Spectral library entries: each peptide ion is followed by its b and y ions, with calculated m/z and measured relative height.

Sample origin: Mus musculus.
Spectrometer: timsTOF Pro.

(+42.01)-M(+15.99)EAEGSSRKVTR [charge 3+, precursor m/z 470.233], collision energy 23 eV
319.096 19 b2
390.133 13 b3
445.762 17 y8(2+)
503.330 18 y4
510.283 38 y9(2+)
545.802 87 y10(2+)
610.323 100 y11(2+)
659.431 3 y5

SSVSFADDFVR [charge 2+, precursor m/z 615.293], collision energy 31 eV
361.172 17 b4
421.256 20 y3
508.240 47 b5
536.283 6 y4
579.277 8 b6
651.310 39 y5
722.347 76 y6
869.415 64 y7
956.400 21 b9
956.447 100 y8
1055.516 7 y9

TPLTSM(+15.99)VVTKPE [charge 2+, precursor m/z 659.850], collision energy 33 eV
312.192 52 b3
373.208 100 y3
413.239 52 b4
474.256 43 y4
500.271 39 b5
573.324 34 y5
647.307 51 b6
672.393 25 y6
746.375 64 b7
819.428 48 y7
845.444 71 b8
906.460 52 y8
946.491 25 b9
1007.508 70 y9
1074.586 72 b10

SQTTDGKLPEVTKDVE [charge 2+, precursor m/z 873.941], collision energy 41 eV
317.146 37 b3
418.193 43 b4
490.251 60 y4
533.220 22 b5
591.298 55 y5
690.367 17 y6
718.337 55 b7
831.421 100 b8
916.462 40 y8
1029.546 7 y9
1057.516 21 b10

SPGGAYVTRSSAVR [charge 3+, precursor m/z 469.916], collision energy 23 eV
338.198 23 y6(2+)
388.722 20 y7(2+)
432.257 27 y4
438.257 3 y8(2+)
519.289 17 y5
519.788 23 y9(2+)
555.307 13 y10(2+)
567.781 34 b12(2+)
583.817 22 y11(2+)
612.328 100 y12(2+)
617.315 14 b13(2+)
632.304 18 b7
660.855 17 y13(2+)

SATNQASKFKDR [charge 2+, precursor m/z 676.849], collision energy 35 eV
418.241 64 y3
502.226 62 b5
565.309 91 y4
573.263 71 b6
693.404 71 y5
780.436 100 y6
851.473 98 y7
935.458 84 b9
979.532 56 y8
1093.575 99 y9

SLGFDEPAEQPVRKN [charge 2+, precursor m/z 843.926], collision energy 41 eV
405.213 40 b4
520.240 33 b5
613.378 43 y5
649.283 100 b6
741.437 93 y6
746.336 96 b7
870.479 55 y7
941.516 83 y8
1038.569 85 y9
1074.474 89 b10